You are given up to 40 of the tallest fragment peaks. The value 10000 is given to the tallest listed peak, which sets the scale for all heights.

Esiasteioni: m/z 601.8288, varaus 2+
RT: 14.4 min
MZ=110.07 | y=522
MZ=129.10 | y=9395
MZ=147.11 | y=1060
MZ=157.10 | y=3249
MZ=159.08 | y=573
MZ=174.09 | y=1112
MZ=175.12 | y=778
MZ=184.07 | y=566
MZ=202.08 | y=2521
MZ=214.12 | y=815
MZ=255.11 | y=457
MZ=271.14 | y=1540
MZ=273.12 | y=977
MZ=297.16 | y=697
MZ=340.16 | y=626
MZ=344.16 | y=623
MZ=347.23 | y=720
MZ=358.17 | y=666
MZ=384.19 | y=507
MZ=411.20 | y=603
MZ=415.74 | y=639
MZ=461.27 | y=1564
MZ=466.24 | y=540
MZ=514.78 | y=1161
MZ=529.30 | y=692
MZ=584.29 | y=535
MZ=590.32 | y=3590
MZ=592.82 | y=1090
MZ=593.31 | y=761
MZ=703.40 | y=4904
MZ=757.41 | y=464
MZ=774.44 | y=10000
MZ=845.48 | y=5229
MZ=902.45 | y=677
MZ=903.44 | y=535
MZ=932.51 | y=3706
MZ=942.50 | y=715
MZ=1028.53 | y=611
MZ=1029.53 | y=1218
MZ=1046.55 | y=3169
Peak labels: y1 (147.11), y3 (347.23), y4 (461.27), y5 (590.32), y6 (703.40), y7 (774.44), y8 (845.48), y9 (932.51), y10 (1046.55), b2 (157.10), b3 (271.14), b4 (358.17), y10-NH3 (1029.53), y10-H2O++ (514.78), b4-H2O (340.16), b5-H2O (411.20), a2 (129.10), precursor-H2O++ (592.82), precursor-NH3++ (593.31), int(SA) (159.08), int(NS-CO) (174.09), int(NS-H2O) (184.07), int(NS) (202.08), int(VN) (214.12), int(NSA-H2O) (255.11), int(NSA) (273.12)
Proposed peptide: GVNSAALENTVK, probability 0.99
Molecular formula: C50H87N15O19
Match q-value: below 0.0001
Measured neutral mass: 1201.643 Da
Order taken from the database: G1-V2, T10-V11

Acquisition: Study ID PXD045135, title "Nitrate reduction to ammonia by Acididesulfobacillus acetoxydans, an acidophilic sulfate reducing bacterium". Taxonomy: Acididesulfobacillus acetoxydans. Recorded for this sample: strain: DSM 29876; material: cells; medium: anoxic basal medium with glycerol and yeast extract; time: mid-exponential phase; treatment: nitrate as electron acceptor (20 mM nitrate). Protein cleavage by trypsin. MS instrument: Orbitrap Exploris 480 | fragmentation: HCD.